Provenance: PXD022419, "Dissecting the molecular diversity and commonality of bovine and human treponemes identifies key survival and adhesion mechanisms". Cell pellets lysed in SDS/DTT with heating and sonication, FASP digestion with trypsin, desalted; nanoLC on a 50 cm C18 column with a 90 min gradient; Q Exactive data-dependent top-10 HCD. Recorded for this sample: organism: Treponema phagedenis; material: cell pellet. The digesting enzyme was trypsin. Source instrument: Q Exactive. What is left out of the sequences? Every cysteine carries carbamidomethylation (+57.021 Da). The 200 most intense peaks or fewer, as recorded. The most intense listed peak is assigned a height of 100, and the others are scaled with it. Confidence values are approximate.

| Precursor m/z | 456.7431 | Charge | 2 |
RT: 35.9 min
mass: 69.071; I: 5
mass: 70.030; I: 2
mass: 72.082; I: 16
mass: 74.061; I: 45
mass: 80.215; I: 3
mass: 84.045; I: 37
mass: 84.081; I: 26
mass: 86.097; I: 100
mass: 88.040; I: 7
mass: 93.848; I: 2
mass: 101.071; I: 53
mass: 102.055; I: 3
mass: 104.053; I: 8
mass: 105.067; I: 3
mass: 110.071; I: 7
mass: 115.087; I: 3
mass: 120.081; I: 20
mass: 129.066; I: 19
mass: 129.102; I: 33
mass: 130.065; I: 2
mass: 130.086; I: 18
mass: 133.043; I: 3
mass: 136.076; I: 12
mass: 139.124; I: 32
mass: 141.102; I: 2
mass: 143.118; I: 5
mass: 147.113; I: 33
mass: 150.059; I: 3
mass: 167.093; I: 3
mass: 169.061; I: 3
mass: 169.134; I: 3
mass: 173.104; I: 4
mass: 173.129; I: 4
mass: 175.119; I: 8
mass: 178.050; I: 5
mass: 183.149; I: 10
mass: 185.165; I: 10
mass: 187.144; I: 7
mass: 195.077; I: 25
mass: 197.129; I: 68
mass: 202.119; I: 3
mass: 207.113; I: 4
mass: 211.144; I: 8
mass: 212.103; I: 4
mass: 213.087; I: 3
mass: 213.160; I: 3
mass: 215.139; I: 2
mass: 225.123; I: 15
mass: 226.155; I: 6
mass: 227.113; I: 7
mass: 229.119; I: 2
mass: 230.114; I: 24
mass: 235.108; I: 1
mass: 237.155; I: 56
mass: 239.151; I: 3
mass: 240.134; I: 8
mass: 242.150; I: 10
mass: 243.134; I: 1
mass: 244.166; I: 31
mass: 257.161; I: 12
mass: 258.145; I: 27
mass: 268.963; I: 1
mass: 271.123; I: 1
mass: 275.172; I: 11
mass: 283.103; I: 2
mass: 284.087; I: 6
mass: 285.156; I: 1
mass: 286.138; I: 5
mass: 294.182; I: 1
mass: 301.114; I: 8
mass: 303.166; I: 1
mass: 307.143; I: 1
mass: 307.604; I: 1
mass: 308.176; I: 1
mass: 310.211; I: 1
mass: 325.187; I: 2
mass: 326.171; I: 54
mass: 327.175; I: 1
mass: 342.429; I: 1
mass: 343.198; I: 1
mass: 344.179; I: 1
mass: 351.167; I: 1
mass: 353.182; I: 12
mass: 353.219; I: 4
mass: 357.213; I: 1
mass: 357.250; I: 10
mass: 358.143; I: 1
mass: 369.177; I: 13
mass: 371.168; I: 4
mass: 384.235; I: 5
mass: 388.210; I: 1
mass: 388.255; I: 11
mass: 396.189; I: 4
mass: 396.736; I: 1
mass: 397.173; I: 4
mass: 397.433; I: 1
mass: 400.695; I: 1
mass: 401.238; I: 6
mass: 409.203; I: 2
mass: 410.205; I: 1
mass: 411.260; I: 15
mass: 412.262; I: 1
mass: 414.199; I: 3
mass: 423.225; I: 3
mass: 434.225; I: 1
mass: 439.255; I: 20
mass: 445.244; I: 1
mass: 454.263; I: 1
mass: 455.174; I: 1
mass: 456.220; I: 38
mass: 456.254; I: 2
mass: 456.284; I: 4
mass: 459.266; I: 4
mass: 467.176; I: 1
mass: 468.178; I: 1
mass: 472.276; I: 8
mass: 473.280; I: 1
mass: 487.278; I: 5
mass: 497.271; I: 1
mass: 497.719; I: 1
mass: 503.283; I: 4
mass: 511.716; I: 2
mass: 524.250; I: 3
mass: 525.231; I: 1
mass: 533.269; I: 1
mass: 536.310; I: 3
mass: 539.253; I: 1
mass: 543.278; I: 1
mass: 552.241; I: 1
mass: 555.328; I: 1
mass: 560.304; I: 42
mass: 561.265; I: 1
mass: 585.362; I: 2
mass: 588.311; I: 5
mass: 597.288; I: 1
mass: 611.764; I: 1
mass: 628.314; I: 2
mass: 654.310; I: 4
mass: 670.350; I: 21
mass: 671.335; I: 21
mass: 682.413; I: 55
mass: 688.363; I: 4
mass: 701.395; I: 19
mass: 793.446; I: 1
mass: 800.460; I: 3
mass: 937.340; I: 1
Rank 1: [Gln->pyro-Glu]-QIQGDIQK
Est. probability: 0.99
Next best: none
Mods: cyclisation to pyroglutamate on the N-terminus
Formula: C39H65N11O14
Precursor mass error: +0.4 ppm
Intensity explained: 42%
Bond coverage: 6 of 7
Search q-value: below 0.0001
Protein match: Pyridoxal 5'-phosphate synthase subunit PdxS (pdxS, A0A0B7GZH6)
Residues the ladder does not order: Q1-I2
Ions assigned: {"147.113": "y1", "275.172": "y2", "388.255": "y3", "503.283": "y4", "560.304": "y5", "688.363": "y6", "225.123": "b2", "353.182": "b3", "525.231": "b5", "129.102": "y1-H2O", "130.086": "y1-NH3", "257.161": "y2-H2O", "258.145": "y2-NH3", "543.278": "y5-NH3", "670.350": "y6-H2O", "671.335": "y6-NH3", "207.113": "b2-H2O", "84.045": "a1", "197.129": "a2", "325.187": "a3", "286.138": "GDI internal", "301.114": "QGD internal", "414.199": "IQGD internal", "84.081": "immonium K-NH3", "86.097": "immonium L/I", "88.040": "immonium D", "101.071": "immonium Q"}
Probably mixed in: TQPIDLPK [z=2] - b2 230.114, y2 244.166, y3 357.250, y4 472.276, y5 585.362, y6 682.413